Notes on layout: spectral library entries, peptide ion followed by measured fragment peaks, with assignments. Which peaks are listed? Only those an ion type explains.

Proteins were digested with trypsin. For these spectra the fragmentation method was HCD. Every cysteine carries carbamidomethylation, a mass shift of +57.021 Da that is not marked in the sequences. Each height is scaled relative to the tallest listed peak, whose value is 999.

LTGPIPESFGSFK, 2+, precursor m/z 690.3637
102.055 113 imm(E)
120.081 999 imm(F)
129.102 424 y1-H2O
130.086 143 y1-NH3
147.113 193 y1
187.144 225 a2
197.128 178 b2-H2O
215.139 129 b2
254.149 116 b3-H2O
256.129 158 internal TGP
294.181 102 y2
314.133 134 internal PES
438.235 164 y4
449.718 104 y8^2
585.305 108 y5
672.334 190 y6
898.430 664 y8
Probability: 0.99

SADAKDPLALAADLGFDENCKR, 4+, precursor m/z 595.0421
175.119 999 y1
183.149 229 internal PL-CO
185.129 652 internal LA
201.123 562 internal DL-CO
211.145 183 internal PL
229.117 270 internal DL
256.166 171 internal ALA
258.108 755 internal ADA
274.103 288 b3
282.182 180 internal PLA
286.138 221 internal DLG
315.168 194 internal DAK
341.182 526 internal KDP
345.137 175 b4
357.177 191 internal ADLG
513.224 336 y8^2
569.773 207 y9^2
570.256 295 b6-H2O
577.291 264 y4
588.263 410 b6
597.299 825 y16^3
685.313 187 b7
706.333 491 y5
798.403 218 b8
821.357 628 y6
869.438 509 b9
968.424 305 y7
1025.444 941 y8
1138.530 212 y9
Probability: 0.99